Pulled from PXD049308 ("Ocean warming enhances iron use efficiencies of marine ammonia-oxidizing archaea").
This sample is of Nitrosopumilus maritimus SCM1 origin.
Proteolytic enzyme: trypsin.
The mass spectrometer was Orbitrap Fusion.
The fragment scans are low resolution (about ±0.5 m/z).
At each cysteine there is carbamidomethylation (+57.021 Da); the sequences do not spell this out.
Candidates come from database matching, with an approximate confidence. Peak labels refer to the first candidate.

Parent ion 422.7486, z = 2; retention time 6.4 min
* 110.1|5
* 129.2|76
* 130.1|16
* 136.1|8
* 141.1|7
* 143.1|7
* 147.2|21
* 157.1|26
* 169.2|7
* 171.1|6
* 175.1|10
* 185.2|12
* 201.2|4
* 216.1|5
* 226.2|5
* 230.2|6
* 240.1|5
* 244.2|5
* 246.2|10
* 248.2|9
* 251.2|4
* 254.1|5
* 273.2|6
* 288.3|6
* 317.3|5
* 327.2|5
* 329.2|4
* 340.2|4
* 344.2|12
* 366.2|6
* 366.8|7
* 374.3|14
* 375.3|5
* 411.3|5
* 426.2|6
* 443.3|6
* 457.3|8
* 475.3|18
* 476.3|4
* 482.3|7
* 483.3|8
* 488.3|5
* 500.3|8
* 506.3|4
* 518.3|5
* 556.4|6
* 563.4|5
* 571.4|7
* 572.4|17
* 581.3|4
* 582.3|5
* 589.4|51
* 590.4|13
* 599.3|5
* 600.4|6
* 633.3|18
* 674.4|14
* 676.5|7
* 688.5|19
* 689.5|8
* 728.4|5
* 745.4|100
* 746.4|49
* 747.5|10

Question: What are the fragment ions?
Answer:
  129.2 a2
  147.2 y1
  157.1 b2
  246.2 y2
  317.3 y3
  374.3 y4
  443.3 a5
  457.3 y5-H2O
  475.3 y5
  476.3 y5 isotope
  500.3 a6
  572.4 y6-NH3
  581.3 b7-H2O
  582.3 b7-NH3
  589.4 y6
  590.4 y6 isotope
  599.3 b7
  688.5 y7
  689.5 y7 isotope
  728.4 y8-NH3
  745.4 y8
  746.4 y8 isotope

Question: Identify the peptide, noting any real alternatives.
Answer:
#1 VGVNTGAVK (0.99)

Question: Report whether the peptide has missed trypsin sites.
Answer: No site was missed.

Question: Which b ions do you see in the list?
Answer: b2 and b7.

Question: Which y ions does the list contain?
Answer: y1, y2, y3, y4, y5, y6, y7 and y8.